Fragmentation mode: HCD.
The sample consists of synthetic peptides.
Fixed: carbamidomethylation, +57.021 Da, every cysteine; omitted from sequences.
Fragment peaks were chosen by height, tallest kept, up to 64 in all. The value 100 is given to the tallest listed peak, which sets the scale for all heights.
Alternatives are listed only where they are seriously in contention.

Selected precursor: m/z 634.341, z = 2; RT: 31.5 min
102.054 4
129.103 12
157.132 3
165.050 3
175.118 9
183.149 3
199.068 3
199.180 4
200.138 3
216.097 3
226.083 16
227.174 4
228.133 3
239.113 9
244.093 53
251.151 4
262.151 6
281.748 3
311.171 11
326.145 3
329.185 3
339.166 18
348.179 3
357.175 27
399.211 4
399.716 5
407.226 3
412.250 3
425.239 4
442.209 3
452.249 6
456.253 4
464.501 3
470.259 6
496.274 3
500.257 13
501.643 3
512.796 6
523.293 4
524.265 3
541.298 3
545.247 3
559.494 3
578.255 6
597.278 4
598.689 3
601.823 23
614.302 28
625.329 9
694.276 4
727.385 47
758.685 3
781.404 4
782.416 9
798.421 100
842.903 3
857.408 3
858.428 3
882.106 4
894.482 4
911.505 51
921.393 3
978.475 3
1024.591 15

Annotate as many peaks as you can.
y1 +R at 175.12, y2 +S at 262.15, y3 +H at 399.21, y4 +T at 500.26, y5 +N at 614.30, y6 +L at 727.39, y7 +A at 798.42, y7++ at 399.72, y8 +L at 911.51, y8++ at 456.25, y9 +L at 1024.59, y9++ at 512.80, b2 +EN at 244.09, b3 +L at 357.18, b4 +L at 470.26, b5 +A at 541.30, y5-NH3 at 597.28, y7-NH3 at 781.40, y8-NH3 at 894.48, b2-H2O at 226.08, b3-H2O at 339.17, b4-H2O at 452.25, b5-H2O at 523.29, b5-NH3 at 524.27, a1 at 102.05, a2 at 216.10, a3 at 329.19, precursor-H2O++ at 625.33, internal LL-CO at 199.18, internal NL-CO at 200.14, internal LL at 227.17, internal NL at 228.13, internal TH at 239.11, internal THS at 326.15

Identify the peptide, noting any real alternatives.
1. ENLLALNTHSR (confidence 99%)

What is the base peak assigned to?
That's y7 at m/z 798.421, in other words the last 7 residues (ALNTHSR), charge 1+.

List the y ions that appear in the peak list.
y1, y2, y3, y4, y5, y6, y7, y8 and y9.